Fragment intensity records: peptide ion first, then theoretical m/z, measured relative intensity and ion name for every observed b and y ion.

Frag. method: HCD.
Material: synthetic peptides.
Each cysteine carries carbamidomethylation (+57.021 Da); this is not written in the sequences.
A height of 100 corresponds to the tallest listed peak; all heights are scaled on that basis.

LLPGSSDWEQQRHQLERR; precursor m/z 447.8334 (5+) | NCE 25
166.11;8 "y(2)²⁺"
175.12;5 "y(1)"
227.18;23 "b(2)"
374.88;3 "y(8)³⁺"
417.57;21 "y(9)³⁺"
460.58;44 "y(10)³⁺"
522.61;59 "y(11)³⁺"
560.95;13 "y(12)³⁺"
589.96;15 "y(13)³⁺"
618.97;36 "y(14)³⁺"
625.84;3 "y(9)²⁺"
637.98;100 "y(15)³⁺"

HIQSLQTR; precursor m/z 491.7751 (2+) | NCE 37
175.12;38 "y(1)"
251.15;31 "b(2)"
276.17;15 "y(2)"
404.23;3 "y(3)"
466.24;2 "b(4)"
517.31;5 "y(4)"
604.34;27 "y(5)"
732.40;100 "y(6)"
845.48;58 "y(7)"

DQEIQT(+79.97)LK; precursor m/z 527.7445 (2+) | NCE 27
147.11;13 "y(1)"
244.09;94 "b(2)"
260.20;12 "y(2)"
373.14;43 "b(3)"
441.21;15 "y(3)"
486.22;8 "b(4)"
569.27;27 "y(4)"
682.35;64 "y(5)"
811.40;100 "y(6)"